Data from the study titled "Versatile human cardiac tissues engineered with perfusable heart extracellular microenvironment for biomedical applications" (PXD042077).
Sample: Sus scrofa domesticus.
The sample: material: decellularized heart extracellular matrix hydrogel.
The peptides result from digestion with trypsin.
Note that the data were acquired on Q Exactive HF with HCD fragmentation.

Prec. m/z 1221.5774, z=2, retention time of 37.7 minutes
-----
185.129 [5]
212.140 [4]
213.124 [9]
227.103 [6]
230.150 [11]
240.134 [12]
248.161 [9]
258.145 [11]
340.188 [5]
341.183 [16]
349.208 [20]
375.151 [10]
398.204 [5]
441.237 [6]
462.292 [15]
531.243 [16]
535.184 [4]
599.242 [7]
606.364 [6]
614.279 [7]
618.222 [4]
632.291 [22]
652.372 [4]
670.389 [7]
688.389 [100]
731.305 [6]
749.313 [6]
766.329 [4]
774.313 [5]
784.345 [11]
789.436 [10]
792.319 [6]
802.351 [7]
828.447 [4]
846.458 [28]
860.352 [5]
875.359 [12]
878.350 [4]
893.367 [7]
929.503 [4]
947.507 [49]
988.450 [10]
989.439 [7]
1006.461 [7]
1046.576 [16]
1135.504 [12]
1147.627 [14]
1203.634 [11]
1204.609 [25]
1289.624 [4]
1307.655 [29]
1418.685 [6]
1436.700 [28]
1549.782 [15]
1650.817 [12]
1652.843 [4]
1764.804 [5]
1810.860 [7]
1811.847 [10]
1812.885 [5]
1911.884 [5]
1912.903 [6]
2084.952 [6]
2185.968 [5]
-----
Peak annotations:
227.103,internal PE
230.150,a2
240.134,b2-H2O
248.161,y2
258.145,b2
340.188,internal PEL
341.183,b3-H2O
349.208,y3
375.151,internal TTGD
398.204,b4-H2O
441.237,internal TPEL
462.292,y4
531.243,b5
614.279,b6-H2O
632.291,b6
688.389,y6
774.313,b7-H2O
789.436,y7
792.319,b7
828.447,y8-H2O
846.458,y8
875.359,b8-H2O
893.367,b8
929.503,y9-H2O
947.507,y9
988.450,b9-H2O
1006.461,b9
1046.576,y10
1135.504,b10
1147.627,y11
1307.655,y12
1418.685,y13-H2O
1436.700,y13
1549.782,y14
1650.817,y15
1810.860,y16
Suggested sequence: [Carbamidomethyl]-VTTGDTC[Carbamidomethyl]TLEC[Carbamidomethyl]TVTGTPELTTK
Confidence: 75%
Precursor neutral mass: 2441.140 Da